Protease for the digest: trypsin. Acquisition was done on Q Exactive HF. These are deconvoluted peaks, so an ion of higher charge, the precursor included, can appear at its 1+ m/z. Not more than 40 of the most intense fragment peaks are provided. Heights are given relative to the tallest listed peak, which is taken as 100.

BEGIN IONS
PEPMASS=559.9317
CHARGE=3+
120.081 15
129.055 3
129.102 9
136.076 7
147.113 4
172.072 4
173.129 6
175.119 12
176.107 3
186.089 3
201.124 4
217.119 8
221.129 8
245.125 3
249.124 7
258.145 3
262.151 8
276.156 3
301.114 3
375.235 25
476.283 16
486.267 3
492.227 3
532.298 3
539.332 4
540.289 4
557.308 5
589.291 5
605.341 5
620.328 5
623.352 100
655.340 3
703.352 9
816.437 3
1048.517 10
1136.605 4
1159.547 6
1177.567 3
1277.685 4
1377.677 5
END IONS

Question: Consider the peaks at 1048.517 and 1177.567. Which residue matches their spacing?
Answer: Observed difference: 129.050. Matching residue: glutamate (E). Residue mass: 129.043.

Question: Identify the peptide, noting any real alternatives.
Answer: NGESLEGEEIKSEEK (99%)

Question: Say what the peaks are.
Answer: [(147.11, "y1"), (276.16, "y2"), (492.23, "y4"), (620.33, "y5"), (1048.52, "y9"), (1177.57, "y10"), (589.29, "y10++"), (1377.68, "y12"), (172.07, "b2"), (301.11, "b3"), (129.10, "y1-H2O"), (258.15, "y2-H2O"), (1159.55, "y10-H2O")]

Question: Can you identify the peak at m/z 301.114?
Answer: The identity of the m/z 301.114 peak is b3: the first 3 residues (NGE), charge 1+.

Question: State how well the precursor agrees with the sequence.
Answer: Expected m/z 559.9320; deviation -0.5 ppm.

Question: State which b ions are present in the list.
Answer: b2 and b3.

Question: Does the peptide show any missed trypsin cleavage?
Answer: The missed-cleavage count is 1, with no cut after K11.